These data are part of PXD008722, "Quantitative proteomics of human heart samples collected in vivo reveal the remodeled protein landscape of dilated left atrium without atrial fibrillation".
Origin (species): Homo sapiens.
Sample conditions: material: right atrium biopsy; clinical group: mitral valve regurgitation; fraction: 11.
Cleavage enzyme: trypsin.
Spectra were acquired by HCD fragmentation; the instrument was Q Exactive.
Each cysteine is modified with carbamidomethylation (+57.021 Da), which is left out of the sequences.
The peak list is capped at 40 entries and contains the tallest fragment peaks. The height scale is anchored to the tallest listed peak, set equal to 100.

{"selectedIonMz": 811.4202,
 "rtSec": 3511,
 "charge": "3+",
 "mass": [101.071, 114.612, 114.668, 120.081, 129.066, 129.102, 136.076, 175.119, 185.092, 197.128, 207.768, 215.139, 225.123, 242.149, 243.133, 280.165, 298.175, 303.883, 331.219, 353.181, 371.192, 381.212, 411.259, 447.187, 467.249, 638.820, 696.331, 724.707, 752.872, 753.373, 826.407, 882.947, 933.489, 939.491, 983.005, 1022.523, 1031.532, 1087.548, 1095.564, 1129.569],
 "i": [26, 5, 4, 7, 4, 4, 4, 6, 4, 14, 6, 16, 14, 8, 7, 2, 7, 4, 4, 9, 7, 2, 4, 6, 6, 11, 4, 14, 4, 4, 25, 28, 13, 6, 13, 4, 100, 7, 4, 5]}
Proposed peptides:
- ELQPSIIFIDEVDSLLCERR [confident]
Modifications: only the fixed ones
Share of listed intensity explained: 82%
Backbone bonds with an ion: 12 of 19
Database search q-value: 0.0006
From protein: Spastin (SPAST, Q9UBP0)
Measured neutral mass: 2431.239 Da
Residues whose order the peaks leave open: E1-L2, E11-D13, S14-E18
Assignments:
175.119 y1+
331.219 y2+
933.489 y7+
467.249 y7++
638.820 y10++
696.331 y11++
752.872 y12++
826.407 y13++
882.947 y14++
939.491 y15++
983.005 y16++
1031.532 y17++
1095.564 y18++
243.133 b2+
371.192 b3+
1129.569 b19++
1022.523 y17-H2O++
225.123 b2-H2O+
353.181 b3-H2O+
215.139 a2+
185.092 int(PS)
242.149 int(LQ)
280.165 int(PSI-H2O)
298.175 int(PSI)
411.259 int(PSII)
101.071 immonium Q
120.081 immonium F
753.373 y12++ 13C